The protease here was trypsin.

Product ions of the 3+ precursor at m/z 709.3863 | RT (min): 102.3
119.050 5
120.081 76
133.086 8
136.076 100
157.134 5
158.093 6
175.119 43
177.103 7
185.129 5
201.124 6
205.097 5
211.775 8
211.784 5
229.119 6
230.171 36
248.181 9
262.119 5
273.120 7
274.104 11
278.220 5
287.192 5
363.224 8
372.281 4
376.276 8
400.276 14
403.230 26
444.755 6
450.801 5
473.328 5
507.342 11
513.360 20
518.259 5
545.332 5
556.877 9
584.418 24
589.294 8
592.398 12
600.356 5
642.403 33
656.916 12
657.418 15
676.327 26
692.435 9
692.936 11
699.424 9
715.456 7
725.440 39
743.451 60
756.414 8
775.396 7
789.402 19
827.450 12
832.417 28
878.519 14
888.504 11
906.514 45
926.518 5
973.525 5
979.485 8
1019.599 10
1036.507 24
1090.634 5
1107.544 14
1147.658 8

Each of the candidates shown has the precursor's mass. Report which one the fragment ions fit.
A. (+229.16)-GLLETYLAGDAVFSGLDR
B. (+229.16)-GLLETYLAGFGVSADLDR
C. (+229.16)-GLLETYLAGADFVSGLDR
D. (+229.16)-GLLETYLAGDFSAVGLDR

The answer is B.

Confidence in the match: very high, 99%
Fragment assignments: immonium F (120.081); immonium Y (136.076); int LA-CO (157.134); y1-NH3 (158.093); y1 (175.119); int GF-CO (177.103); int LA (185.129); int DL-CO (201.124); int GF (205.097); int DL (229.119); intact tag (230.171); int GFG (262.119); y2-NH3 (273.120); int SAD (274.104); b1 (287.192); a2 (372.281); b2 (400.276); y3 (403.230); b3 (513.360); y4 (518.259); y5 (589.294); b4 (642.403); y6 (676.327); a5 (715.456); b5-H2O (725.440); b5 (743.451); y7 (775.396); y8 (832.417); a6 (878.519); b6-H2O (888.504); b6 (906.514); y9 (979.485); b7 (1019.599); y10 (1036.507); b8 (1090.634); y11 (1107.544); b9 (1147.658)